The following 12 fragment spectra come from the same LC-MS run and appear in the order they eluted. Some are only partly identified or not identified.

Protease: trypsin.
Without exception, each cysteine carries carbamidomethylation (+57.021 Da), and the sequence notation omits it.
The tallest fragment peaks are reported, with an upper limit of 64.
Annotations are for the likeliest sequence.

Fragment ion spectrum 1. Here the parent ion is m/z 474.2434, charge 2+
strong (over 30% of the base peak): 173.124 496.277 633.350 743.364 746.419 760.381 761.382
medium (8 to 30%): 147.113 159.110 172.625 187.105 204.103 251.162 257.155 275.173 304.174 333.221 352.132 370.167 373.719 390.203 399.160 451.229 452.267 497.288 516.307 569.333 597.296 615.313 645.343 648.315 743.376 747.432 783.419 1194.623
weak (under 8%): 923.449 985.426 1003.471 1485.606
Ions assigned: none made
Assignment: unidentified

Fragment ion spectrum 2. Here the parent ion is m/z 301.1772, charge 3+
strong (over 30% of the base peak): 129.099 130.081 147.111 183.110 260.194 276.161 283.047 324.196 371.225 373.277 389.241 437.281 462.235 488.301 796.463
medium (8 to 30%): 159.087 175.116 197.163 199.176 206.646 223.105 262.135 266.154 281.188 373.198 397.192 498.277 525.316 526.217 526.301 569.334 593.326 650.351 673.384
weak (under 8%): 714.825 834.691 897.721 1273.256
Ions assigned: none made
Assignment: unknown

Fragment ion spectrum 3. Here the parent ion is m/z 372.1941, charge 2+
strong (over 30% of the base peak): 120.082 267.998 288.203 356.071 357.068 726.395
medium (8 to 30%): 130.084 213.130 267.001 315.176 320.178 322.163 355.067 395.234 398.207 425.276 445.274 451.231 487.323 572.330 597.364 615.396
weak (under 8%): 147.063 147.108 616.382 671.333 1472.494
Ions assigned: none made
Assignment: no confident match

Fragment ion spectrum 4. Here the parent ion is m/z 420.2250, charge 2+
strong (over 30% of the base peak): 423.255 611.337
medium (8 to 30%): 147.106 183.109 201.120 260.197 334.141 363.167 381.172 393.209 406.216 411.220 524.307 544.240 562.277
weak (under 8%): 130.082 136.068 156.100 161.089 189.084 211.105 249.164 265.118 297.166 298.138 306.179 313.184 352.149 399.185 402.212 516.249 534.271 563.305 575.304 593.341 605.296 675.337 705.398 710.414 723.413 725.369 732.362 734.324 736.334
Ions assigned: [(130.082, "y1-NH3"), (161.089, "ST-CO internal"), (189.084, "ST internal"), (201.120, "a2"), (211.105, "b2-H2O"), (260.197, "y2"), (265.118, "TY internal"), (297.166, "y5-H2O++"), (298.138, "b3-H2O"), (306.179, "y5++"), (334.141, "STY-H2O internal"), (352.149, "STY internal"), (399.185, "b4-H2O"), (411.220, "p-H2O++"), (423.255, "y3"), (524.307, "y4"), (593.341, "y5-H2O"), (611.337, "y5"), (675.337, "b6-H2O"), (710.414, "y6")]
Assignment: EVSTYIK
Estimated confidence: probable

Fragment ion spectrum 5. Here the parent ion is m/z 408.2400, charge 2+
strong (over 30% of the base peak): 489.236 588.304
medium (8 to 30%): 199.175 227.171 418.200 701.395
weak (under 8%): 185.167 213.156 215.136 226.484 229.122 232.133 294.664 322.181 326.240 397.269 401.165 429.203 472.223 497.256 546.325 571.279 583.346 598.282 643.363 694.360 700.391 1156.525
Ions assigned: [(199.175, "a2"), (213.156, "LV internal"), (227.171, "b2"), (232.133, "y2"), (294.664, "y6++"), (326.240, "b3"), (397.269, "b4"), (401.165, "y4-NH3"), (418.200, "y4"), (472.223, "y5-NH3"), (489.236, "y5"), (571.279, "y6-NH3"), (583.346, "b6"), (588.304, "y6"), (701.395, "y7")]
Assignment: LLVAGEGR as its M+1 isotope
Estimated confidence: probable

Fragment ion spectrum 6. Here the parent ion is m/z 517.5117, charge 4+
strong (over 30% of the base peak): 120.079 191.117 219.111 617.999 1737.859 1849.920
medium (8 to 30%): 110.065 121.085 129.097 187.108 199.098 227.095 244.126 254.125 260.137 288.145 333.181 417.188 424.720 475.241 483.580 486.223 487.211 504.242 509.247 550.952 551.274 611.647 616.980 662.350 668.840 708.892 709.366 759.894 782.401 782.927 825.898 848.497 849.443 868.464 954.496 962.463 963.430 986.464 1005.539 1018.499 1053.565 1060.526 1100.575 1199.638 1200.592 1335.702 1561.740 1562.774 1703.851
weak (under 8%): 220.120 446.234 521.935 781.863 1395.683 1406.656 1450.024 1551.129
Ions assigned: [(120.079, "imm F"), (121.085, "imm F 13C"), (187.108, "b2"), (260.137, "y4++"), (288.145, "a3"), (417.188, "b4"), (486.223, "b5-H2O"), (504.242, "b5"), (521.935, "y14+++"), (550.952, "y15+++"), (662.350, "b13++"), (782.401, "y14++"), (825.898, "y15++")]
Assignment: SVETSSSAVFKEAPKEQSR
Estimated confidence: unlikely

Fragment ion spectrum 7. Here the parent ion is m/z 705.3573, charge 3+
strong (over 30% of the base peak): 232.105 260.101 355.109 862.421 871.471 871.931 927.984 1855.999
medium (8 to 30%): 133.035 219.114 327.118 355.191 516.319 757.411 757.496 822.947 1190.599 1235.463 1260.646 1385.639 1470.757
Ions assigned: [(232.105, "a2"), (260.101, "b2"), (355.191, "b3-H2O"), (822.947, "y15++"), (862.421, "y16-H2O++"), (871.471, "y16++"), (927.984, "y17++"), (1260.646, "y11")]
Assignment: CVLPGLVDAHTHPVWAGER
Estimated confidence: possible

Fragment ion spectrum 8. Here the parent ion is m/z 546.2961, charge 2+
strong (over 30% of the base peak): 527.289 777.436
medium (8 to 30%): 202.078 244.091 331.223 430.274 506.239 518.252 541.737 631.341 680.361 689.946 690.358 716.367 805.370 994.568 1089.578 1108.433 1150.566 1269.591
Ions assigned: [(202.078, "b2"), (331.223, "y3"), (680.361, "y5"), (777.436, "y6")]
Assignment: SNIPYWAIK
Estimated confidence: probable

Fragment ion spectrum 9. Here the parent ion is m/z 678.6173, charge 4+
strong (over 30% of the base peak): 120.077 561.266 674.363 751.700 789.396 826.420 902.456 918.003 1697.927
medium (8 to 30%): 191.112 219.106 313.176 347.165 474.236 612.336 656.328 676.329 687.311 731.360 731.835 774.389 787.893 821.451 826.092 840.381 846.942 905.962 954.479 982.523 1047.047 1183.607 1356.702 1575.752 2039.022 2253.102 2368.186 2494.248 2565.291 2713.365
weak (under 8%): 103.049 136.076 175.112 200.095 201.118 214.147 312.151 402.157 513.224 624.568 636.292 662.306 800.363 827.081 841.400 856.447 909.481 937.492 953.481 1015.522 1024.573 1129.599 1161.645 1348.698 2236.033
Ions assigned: [(120.077, "a1"), (175.112, "y1"), (191.112, "a2"), (201.118, "LS internal"), (219.106, "b2"), (347.165, "b3"), (474.236, "y4"), (561.266, "y5"), (612.336, "y16+++"), (656.328, "y6-H2O"), (674.363, "y6"), (789.396, "y7"), (840.381, "b14-NH3++"), (902.456, "y8"), (909.481, "y16-NH3++"), (918.003, "y16++"), (953.481, "b16-NH3++"), (1015.522, "y9"), (1129.599, "y10"), (1697.927, "y15")]
Assignment: FAQLCEKHGILRENIIDLSNANR
Estimated confidence: probable

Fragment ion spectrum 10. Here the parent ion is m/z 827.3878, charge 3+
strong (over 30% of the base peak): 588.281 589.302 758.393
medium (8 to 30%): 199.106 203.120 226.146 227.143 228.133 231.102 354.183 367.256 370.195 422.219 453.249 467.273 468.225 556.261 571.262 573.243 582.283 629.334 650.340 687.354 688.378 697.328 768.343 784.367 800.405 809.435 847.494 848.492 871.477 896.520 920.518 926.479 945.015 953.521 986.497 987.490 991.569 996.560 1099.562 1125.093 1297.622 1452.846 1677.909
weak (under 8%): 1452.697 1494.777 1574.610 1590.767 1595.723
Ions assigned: none made
Assignment: no reliable match

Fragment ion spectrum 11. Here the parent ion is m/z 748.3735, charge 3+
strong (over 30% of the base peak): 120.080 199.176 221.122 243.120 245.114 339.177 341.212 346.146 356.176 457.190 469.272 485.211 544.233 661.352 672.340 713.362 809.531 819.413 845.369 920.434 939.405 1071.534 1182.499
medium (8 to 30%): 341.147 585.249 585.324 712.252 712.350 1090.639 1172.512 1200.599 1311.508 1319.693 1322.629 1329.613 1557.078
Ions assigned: none made
Assignment: not identified

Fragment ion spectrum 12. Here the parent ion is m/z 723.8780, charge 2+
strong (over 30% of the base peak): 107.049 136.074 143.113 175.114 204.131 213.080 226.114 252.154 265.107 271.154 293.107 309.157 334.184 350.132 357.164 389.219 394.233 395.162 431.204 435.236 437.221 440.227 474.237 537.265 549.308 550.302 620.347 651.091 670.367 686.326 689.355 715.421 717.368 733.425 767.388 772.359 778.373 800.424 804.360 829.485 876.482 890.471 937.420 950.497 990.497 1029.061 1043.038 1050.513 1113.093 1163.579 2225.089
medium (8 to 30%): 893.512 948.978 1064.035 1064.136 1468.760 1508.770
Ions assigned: none made
Assignment: unidentified